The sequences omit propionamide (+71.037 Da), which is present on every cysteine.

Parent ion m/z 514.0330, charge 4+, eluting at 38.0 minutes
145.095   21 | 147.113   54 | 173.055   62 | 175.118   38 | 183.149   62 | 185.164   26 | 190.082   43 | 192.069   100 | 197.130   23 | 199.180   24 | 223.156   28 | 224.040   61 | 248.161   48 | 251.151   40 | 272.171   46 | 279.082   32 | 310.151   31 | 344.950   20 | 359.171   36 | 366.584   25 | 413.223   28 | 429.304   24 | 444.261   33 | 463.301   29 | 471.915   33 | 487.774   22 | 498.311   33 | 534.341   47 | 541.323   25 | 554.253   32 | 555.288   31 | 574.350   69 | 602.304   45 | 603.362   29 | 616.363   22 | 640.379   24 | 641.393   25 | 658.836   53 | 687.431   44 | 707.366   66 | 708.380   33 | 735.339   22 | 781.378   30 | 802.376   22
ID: LKMAPVPLDDSNRPASLTK, 90%
Mods: none
Chemical formula: C89H153N25O28S
Precursor mass error: -0.4 ppm
Explained intensity: 27%
Bond coverage: 8 of 18
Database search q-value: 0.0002
Protein's organism: Mus musculus
Peak annotations:
ion	m/z
y1	147.113
y2	248.161
y5-H2O^2	251.151
b4	444.261
y13^3	471.915
b5	541.323
y11^2	602.304
y6	616.363
b6	640.379
y12^2	658.836
y13^2	707.366

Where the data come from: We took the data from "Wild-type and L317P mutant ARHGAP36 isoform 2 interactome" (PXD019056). The sample was prepared from Mus musculus. Experimental condition: strain: NIH-3T3; material: fibroblast cells; treatment: retroviral transduction of ARHGAP36-LAP; time: 24 hours after transduction; medium: DMEM with 10% calf serum; extract: LAP tandem affinity purification (anti-GFP and S-protein beads), on-bead digest. Protein digestion was performed with trypsin.